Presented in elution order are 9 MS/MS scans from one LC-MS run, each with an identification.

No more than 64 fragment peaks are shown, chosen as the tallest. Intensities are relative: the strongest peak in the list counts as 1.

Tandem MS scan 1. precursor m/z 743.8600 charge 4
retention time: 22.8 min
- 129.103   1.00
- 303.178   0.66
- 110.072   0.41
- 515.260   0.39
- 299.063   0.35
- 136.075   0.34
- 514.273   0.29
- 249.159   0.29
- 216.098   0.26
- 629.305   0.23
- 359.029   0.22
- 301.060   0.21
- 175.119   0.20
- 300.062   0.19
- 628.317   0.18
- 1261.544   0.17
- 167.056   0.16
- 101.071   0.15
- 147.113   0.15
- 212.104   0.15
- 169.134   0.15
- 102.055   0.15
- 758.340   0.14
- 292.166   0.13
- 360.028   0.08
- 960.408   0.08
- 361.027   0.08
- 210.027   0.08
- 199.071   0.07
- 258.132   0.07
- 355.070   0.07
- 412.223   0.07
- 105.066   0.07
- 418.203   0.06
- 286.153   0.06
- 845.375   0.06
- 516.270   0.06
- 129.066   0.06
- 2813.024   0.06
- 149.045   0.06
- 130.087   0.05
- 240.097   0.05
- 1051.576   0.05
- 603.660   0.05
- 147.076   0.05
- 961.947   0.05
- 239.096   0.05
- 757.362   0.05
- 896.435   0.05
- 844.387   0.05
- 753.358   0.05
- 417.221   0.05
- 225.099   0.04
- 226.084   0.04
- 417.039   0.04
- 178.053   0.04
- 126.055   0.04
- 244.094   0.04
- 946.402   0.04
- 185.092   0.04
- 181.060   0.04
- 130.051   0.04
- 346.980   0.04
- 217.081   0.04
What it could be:
#1 IYKPVSQAGSQQSSHLSVDDSENPN[+0.9840]QR (high)
Mods: deamidation on N25
Molecular formula: C123H194N38O48
Error: +6.8 ppm
Matched intensity: 44%
Assignments: 175.119 (y1), 303.178 (y2), 418.203 (y3), 515.260 (y4), 258.132 (y4 2+), 629.305 (y5), 758.340 (y6), 845.375 (y7), 960.408 (y8), 1261.544 (y11), 516.270 (b10 2+), 286.153 (y2-NH3), 249.159 (a2), 216.098 (internal AGS), 412.223 (internal PVSQ), 101.071 (Imm-Q), 102.055 (Imm-E), 110.072 (Imm-H), 136.075 (Imm-Y)

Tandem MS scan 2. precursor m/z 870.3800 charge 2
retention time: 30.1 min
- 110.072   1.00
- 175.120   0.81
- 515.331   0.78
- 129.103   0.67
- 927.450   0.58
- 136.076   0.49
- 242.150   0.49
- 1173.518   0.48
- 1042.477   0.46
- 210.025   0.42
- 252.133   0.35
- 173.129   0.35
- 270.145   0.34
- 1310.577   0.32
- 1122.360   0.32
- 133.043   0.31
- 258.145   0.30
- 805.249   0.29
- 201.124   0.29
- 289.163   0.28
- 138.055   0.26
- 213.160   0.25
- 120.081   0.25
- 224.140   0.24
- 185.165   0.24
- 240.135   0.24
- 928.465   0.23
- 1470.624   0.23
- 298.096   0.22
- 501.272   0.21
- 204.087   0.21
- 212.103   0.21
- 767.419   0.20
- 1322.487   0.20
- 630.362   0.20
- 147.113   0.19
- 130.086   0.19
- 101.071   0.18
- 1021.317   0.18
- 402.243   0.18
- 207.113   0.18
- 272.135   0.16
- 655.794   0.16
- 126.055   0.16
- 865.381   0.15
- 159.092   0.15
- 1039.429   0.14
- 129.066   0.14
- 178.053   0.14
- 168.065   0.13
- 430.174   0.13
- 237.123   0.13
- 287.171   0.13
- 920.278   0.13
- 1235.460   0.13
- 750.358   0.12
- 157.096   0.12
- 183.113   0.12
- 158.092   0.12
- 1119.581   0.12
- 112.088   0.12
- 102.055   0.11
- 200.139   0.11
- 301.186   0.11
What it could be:
#1 [+42.0106]-NLC[+57.0215]HMDC[+57.0215]HDLLNR (high)
Mods: acetylation on the N-terminus, carbamidomethylation on C3 and carbamidomethylation on C7
Molecular formula: C69H110N24O23S3
Error: +6.7 ppm
Matched intensity: 46%
Assignments: 175.120 (y1), 289.163 (y2), 402.243 (y3), 515.331 (y4), 630.362 (y5), 767.419 (y6), 927.450 (y7), 1042.477 (y8), 1173.518 (y9), 1310.577 (y10), 655.794 (y10 2+), 270.145 (b2), 430.174 (b3), 158.092 (y1-NH3), 272.135 (y2-NH3), 252.133 (b2-H2O), 129.066 (a1), 242.150 (a2), 298.096 (internal C[+57.0215]H), 110.072 (Imm-H), 112.088 (Imm-R-NH3), 133.043 (Imm-C(cam))

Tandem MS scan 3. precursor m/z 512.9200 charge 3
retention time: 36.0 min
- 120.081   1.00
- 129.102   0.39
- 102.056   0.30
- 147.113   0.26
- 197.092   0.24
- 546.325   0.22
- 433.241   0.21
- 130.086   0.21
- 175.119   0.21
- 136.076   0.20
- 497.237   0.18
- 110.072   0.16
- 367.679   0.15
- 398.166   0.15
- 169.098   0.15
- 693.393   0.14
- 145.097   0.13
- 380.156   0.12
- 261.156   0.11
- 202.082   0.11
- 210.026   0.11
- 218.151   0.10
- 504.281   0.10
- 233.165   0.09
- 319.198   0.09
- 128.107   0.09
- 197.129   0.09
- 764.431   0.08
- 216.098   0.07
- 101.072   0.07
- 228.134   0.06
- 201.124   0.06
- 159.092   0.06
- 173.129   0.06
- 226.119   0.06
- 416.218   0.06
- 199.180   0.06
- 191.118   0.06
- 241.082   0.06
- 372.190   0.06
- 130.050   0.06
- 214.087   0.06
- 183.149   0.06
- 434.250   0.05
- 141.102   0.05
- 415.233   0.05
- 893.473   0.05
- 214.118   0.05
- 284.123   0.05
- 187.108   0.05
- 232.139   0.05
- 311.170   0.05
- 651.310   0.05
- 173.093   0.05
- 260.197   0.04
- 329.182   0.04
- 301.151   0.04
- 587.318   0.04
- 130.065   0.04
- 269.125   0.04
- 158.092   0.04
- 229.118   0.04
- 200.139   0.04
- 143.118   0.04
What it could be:
#1 [+42.0106]-TASNVEEAFINTAK (high)
Mods: acetylation on the N-terminus
Molecular formula: C66H105N17O25
Error: -5.6 ppm
Matched intensity: 64%
Assignments: 147.113 (y1), 218.151 (y2), 319.198 (y3), 433.241 (y4), 546.325 (y5), 693.393 (y6), 764.431 (y7), 893.473 (y8), 129.102 (y1-H2O), 130.086 (y1-NH3), 200.139 (y2-H2O), 201.124 (y2-NH3), 415.233 (y4-H2O), 416.218 (y4-NH3), 197.092 (b2-H2O), 284.123 (b3-H2O), 398.166 (b4-H2O), 497.237 (b5-H2O), 187.108 (a2), 145.097 (internal TA-CO), 173.093 (internal TA), 202.082 (internal SN), 214.118 (internal NV), 216.098 (internal NT), 228.134 (internal IN), 229.118 (internal VE), 301.151 (internal SNV), 311.170 (internal INT-H2O), 329.182 (internal INT), 372.190 (internal ASNV), 102.056 (Imm-E), 120.081 (Imm-F)

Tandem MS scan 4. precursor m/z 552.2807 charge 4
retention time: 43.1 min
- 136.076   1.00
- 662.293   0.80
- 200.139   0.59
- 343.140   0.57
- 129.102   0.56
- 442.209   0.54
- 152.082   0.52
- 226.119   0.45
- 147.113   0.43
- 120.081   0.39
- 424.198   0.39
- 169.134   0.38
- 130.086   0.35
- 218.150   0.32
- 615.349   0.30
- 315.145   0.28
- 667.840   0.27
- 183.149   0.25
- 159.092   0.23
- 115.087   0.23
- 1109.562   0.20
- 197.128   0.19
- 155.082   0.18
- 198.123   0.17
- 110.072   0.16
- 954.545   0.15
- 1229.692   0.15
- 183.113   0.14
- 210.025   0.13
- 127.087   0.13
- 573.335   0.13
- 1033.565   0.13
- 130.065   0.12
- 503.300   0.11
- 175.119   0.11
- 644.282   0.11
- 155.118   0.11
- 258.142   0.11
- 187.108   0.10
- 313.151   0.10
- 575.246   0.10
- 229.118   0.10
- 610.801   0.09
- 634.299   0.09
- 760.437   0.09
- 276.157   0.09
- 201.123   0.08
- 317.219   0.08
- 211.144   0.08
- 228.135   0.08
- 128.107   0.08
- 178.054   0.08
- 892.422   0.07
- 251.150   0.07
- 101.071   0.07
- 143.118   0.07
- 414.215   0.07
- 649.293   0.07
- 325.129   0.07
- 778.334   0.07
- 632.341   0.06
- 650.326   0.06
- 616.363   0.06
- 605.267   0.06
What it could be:
#1 [+42.0106]-HYVYGPLPQSFDKEWVAK (very high)
Mods: acetylation on the N-terminus
Molecular formula: C106H148N24O28
Error: +1.9 ppm
Matched intensity: 75%
Assignments: 147.113 (y1), 218.150 (y2), 317.219 (y3), 503.300 (y4), 632.341 (y5), 760.437 (y6), 1109.562 (y9), 667.840 (y11 2+), 343.140 (b2), 442.209 (b3), 605.267 (b4), 662.293 (b5), 129.102 (y1-H2O), 130.086 (y1-NH3), 200.139 (y2-H2O), 201.123 (y2-NH3), 610.801 (y10-NH3 2+), 325.129 (b2-H2O), 424.198 (b3-H2O), 644.282 (b5-H2O), 152.082 (a1), 315.145 (a2), 414.215 (a3), 634.299 (a5), 127.087 (internal GP-CO), 155.082 (internal GP), 183.149 (internal PL-CO), 198.123 (internal PQ-CO), 211.144 (internal PL), 226.119 (internal PQ), 313.151 (internal PQS), 575.246 (internal PQSFD), 101.071 (Imm-Q), 110.072 (Imm-H), 120.081 (Imm-F), 136.076 (Imm-Y), 159.092 (Imm-W)

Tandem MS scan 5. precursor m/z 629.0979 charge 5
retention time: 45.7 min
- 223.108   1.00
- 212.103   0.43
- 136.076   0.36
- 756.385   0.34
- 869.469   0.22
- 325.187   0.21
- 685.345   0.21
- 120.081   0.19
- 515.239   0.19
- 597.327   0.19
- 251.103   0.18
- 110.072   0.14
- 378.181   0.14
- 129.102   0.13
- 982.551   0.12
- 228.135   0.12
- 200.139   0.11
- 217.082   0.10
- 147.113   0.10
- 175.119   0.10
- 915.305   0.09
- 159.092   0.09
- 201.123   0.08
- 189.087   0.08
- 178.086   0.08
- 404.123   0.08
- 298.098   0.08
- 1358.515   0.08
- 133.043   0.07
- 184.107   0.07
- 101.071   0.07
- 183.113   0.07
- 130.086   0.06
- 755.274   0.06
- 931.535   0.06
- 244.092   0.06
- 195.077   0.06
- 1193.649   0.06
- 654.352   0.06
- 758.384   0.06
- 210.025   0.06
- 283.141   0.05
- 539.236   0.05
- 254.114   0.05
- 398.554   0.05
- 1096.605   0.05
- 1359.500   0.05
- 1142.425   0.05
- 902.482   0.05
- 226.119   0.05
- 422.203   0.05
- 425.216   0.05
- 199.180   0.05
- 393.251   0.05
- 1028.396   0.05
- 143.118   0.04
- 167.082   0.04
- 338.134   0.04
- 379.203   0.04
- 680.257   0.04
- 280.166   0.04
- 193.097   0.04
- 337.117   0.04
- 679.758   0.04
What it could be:
#1 SYSENLC[+57.0215]HVDC[+57.0215]QDLLNPNLLAGIHC[+57.0215]AK (high)
Mods: carbamidomethylation on C7, carbamidomethylation on C11 and carbamidomethylation on C25
Molecular formula: C132H209N39O44S3
Error: +1.7 ppm
Matched intensity: 72%
Assignments: 147.113 (y1), 378.181 (y3), 515.239 (y4), 685.345 (y6), 756.385 (y7), 869.469 (y8), 982.551 (y9), 1193.649 (y11), 597.327 (y11 2+), 398.554 (y11 3+), 654.352 (y12 2+), 251.103 (b2), 338.134 (b3), 129.102 (y1-H2O), 130.086 (y1-NH3), 200.139 (y2-H2O), 201.123 (y2-NH3), 223.108 (a2), 184.107 (internal NP-CO), 189.087 (internal SE-CO), 212.103 (internal NP), 217.082 (internal SE), 228.135 (internal NL), 244.092 (internal EN), 298.098 (internal C[+57.0215]H), 325.187 (internal LNP), 404.123 (internal DC[+57.0215]Q), 101.071 (Imm-Q), 110.072 (Imm-H), 133.043 (Imm-C(cam)), 136.076 (Imm-Y)

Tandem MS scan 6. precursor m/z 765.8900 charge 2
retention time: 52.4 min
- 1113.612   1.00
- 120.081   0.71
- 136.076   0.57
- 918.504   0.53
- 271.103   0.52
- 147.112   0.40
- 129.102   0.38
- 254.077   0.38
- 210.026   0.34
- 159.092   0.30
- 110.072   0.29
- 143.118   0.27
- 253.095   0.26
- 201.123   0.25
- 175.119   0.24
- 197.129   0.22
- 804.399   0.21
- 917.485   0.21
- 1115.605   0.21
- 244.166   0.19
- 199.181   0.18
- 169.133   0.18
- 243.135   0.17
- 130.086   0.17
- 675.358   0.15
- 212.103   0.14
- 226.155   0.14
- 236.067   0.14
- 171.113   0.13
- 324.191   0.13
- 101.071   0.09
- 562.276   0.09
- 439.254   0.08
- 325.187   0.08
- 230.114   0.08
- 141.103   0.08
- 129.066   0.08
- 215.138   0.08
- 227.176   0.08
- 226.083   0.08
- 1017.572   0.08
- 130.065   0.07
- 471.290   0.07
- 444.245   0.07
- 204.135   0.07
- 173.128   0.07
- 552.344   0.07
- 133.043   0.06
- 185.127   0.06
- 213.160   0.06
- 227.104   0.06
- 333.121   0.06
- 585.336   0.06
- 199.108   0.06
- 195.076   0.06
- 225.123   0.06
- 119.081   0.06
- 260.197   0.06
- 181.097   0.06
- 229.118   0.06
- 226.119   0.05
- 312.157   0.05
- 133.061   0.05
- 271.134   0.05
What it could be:
#1 [+42.0106]-NNFPVIEIVQC[+57.0215]R (very high)
Mods: acetylation on the N-terminus and carbamidomethylation on C11
Molecular formula: C67H107N19O20S
Error: -0.4 ppm
Matched intensity: 36%
Assignments: 175.119 (y1), 562.276 (y4), 675.358 (y5), 804.399 (y6), 917.485 (y7), 1113.612 (y9), 271.103 (b2), 253.095 (b2-H2O), 254.077 (b2-NH3), 129.066 (a1), 439.254 (internal PVIE), 101.071 (Imm-Q), 120.081 (Imm-F), 133.043 (Imm-C(cam))

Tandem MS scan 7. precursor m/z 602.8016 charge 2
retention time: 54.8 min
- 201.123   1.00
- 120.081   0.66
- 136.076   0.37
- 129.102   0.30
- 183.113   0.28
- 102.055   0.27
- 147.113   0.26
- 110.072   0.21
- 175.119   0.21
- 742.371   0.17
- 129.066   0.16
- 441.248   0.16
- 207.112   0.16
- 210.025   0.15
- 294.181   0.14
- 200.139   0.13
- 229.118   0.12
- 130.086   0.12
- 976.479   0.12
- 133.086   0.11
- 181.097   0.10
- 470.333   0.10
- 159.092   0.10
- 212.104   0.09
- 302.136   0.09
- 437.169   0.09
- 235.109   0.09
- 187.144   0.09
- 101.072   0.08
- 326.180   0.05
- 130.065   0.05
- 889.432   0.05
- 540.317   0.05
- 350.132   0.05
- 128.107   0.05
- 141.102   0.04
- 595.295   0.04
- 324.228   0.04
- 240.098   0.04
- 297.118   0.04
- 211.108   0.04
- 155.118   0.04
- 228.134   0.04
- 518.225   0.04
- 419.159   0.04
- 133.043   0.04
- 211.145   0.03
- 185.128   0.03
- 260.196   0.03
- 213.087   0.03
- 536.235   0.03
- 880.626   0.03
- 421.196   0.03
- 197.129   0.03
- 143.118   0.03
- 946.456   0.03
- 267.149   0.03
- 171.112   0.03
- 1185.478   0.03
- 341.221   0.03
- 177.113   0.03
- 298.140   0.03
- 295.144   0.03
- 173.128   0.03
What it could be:
#1 [+42.0106]-SVSFSDVFFK (high)
Mods: acetylation on the N-terminus
Molecular formula: C58H81N11O17
Error: +6.2 ppm
Matched intensity: 55%
Assignments: 147.113 (y1), 294.181 (y2), 441.248 (y3), 540.317 (y4), 742.371 (y6), 889.432 (y7), 976.479 (y8), 229.118 (b2), 129.102 (y1-H2O), 130.086 (y1-NH3), 211.108 (b2-H2O), 298.140 (b3-H2O), 102.055 (a1), 201.123 (a2), 207.112 (internal SF-CO), 235.109 (internal SF), 267.149 (internal FF-CO), 295.144 (internal FF), 302.136 (internal SDV), 350.132 (internal FSD), 437.169 (internal SFSD), 120.081 (Imm-F)

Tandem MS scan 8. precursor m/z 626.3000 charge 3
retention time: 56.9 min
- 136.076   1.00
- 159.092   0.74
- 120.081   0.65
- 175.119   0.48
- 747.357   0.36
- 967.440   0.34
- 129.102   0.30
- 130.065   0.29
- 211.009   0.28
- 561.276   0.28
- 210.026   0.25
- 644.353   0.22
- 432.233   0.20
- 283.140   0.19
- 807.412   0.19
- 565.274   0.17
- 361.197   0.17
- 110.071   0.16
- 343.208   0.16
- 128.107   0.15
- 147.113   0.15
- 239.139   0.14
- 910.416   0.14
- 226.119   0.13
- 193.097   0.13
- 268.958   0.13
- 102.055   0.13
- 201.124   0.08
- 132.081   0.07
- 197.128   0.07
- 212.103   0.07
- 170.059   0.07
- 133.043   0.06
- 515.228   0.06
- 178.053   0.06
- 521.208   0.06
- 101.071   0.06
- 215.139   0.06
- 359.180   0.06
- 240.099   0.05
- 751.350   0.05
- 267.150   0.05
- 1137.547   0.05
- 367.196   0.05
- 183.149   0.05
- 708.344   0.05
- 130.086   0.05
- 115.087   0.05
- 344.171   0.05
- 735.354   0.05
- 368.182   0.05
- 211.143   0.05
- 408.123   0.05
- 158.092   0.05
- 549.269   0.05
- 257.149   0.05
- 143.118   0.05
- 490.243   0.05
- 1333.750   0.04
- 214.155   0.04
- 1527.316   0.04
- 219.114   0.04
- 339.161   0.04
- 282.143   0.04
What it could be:
#1 [+43.0058]-ITQEPQGLGYWEAWR (high)
Mods: carbamylation on the N-terminus
Molecular formula: C86H121N23O25
Error: -6.5 ppm
Matched intensity: 49%
Assignments: 175.119 (y1), 361.197 (y2), 432.233 (y3), 561.276 (y4), 747.357 (y5), 910.416 (y6), 967.440 (y7), 1137.547 (y9), 158.092 (y1-NH3), 344.171 (y2-NH3), 129.102 (a1), 226.119 (internal PQ), 283.140 (internal PQG), 101.071 (Imm-Q), 102.055 (Imm-E), 136.076 (Imm-Y), 159.092 (Imm-W)

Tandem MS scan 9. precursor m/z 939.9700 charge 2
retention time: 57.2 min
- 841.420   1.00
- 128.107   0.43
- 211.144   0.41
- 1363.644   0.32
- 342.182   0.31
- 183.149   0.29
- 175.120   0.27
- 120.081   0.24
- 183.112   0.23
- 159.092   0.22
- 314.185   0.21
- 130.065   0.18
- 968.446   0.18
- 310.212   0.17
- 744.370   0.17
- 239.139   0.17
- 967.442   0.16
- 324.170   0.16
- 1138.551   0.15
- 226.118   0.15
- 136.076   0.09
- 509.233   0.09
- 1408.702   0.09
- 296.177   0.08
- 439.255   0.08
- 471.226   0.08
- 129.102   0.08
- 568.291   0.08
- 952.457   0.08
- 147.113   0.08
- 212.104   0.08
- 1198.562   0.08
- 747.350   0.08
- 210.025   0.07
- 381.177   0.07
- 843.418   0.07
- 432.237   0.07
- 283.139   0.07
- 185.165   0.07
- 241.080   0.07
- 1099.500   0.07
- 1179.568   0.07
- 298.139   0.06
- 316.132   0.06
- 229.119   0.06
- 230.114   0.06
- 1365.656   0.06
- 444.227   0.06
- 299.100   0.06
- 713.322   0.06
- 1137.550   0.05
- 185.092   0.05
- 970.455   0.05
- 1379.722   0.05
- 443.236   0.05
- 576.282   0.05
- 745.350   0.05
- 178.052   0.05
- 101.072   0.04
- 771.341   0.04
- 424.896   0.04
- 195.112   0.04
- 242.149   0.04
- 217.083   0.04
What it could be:
#1 [+42.0106]-LWEPLVEEPPADQWK (very high)
Mods: acetylation on the N-terminus
Molecular formula: C89H127N19O26
Error: +2.9 ppm
Matched intensity: 45%
Assignments: 147.113 (y1), 576.282 (y4), 744.370 (y6), 841.420 (y7), 970.455 (y8), 1099.500 (y9), 1198.562 (y10), 1408.702 (y12), 342.182 (b2), 471.226 (b3), 129.102 (y1-H2O), 444.227 (y3-NH3), 952.457 (y8-H2O), 324.170 (b2-H2O), 128.107 (a1), 314.185 (a2), 443.236 (a3), 310.212 (internal PLV), 381.177 (internal PPAD), 439.255 (internal EPLV), 509.233 (internal PPADQ), 101.072 (Imm-Q), 159.092 (Imm-W)

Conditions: Sample from Homo sapiens. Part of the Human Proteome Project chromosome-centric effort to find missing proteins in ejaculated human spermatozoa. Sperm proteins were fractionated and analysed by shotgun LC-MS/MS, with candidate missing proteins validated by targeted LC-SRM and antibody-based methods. Conditions of this sample: material: ejaculated spermatozoa. Proteins were proteolysed with trypsin. Ion dissociation was performed by HCD.